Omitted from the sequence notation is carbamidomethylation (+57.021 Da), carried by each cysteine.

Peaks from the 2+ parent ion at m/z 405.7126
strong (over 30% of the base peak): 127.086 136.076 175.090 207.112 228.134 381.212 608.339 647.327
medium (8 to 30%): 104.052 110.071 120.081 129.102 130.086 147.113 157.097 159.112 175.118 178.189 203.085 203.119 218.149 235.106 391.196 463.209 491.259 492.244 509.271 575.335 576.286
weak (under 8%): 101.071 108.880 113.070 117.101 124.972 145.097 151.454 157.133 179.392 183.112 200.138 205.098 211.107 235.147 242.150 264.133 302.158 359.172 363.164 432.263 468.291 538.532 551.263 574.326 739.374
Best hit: AMVQYAK, probability 99%
Mods: none; Chemical formula: C36H59N9O10S; Mass error: +0.1 ppm; Explained intensity: 47%; Bonds covered: 6 of 6; Measured neutral mass: 809.411 Da
Peak annotations: Y immonium (136.08), a2 (175.09), y5 (608.34), y3 (381.21), y1-H2O (129.10), y1 (147.11), y4-NH3 (492.24), y2 (218.15), b2 (203.09), y1-NH3 (130.09), y4-H2O (491.26), y4 (509.27), M immonium (104.05), internal VQY (391.20), y6 (739.37), internal QYA (363.16), internal MVQ (359.17), Q immonium (101.07), y2-H2O (200.14)

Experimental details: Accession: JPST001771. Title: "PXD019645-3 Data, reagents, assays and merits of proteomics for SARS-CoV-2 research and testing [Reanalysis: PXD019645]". Sample conditions: material: cells. The protease here was trypsin. Measurements were performed with Orbitrap Fusion Lumos as the instrument.